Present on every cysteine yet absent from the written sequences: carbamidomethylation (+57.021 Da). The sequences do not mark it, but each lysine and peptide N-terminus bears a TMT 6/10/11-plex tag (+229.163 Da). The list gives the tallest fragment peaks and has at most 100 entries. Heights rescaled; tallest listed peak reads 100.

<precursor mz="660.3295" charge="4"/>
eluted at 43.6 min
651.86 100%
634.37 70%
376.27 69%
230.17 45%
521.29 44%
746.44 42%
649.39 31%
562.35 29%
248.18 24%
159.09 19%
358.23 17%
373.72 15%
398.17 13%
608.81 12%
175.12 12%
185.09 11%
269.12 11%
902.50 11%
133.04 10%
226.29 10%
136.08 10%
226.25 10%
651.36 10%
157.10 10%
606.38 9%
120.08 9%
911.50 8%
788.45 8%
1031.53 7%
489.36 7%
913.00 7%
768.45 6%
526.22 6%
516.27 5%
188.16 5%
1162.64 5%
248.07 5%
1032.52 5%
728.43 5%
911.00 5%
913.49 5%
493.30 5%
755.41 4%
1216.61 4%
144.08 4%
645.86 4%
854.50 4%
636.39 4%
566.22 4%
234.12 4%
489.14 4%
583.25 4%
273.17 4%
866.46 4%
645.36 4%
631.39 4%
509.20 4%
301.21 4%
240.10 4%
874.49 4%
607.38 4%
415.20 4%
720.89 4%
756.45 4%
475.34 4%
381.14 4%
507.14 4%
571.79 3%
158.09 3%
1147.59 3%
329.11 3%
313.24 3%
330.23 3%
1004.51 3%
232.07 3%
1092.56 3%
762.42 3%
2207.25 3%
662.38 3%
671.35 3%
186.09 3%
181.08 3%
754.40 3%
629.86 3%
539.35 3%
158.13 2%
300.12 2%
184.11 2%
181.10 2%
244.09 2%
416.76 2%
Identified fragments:
imm. C(cam) 133.04
imm. Y 136.08
internal GV 157.10
internal QG-CO 158.09
imm. W 159.09
internal PS 185.09
internal QG 186.09
intact tag 230.17
internal AC 232.07
internal NE 244.09
internal CS 248.07
internal PGN 269.12
y2-NH3++ 273.17
internal SDP 300.12
a1 330.23
b1 358.23
y4++ 373.72
y1 376.27
internal PGNE 398.17
a2 493.30
b2 521.29
internal PGNEQ 526.22
y2 562.35
internal PGNEQG 583.25
a3 606.38
b3 634.37
y3 649.39
y4-H2O 728.43
y4 746.44
b5 788.45
b6 902.50
b7 1031.53
y8 1092.56
b9 1216.61
Match: QYLPGNEQGVACSGSDPSWK
Est. probability: 0.99
Could also be: none in contention
Molecular formula: C109[13C]8H178N28[15N]2O37S; Calculated mass: 2637.2899 Da; Error: -0.4 ppm; Explained intensity: 58%; Cleavages seen: 12 of 19; From protein: Probable cytosolic iron-sulfur protein assembly protein CIAO1 (CIAO1, O76071); Organism: Homo sapiens

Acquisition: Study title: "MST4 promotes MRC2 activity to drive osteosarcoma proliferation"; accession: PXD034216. Derived from Homo sapiens. The protease used was trypsin. For these measurements the instrument was Orbitrap Fusion and fragmentation was done by HCD.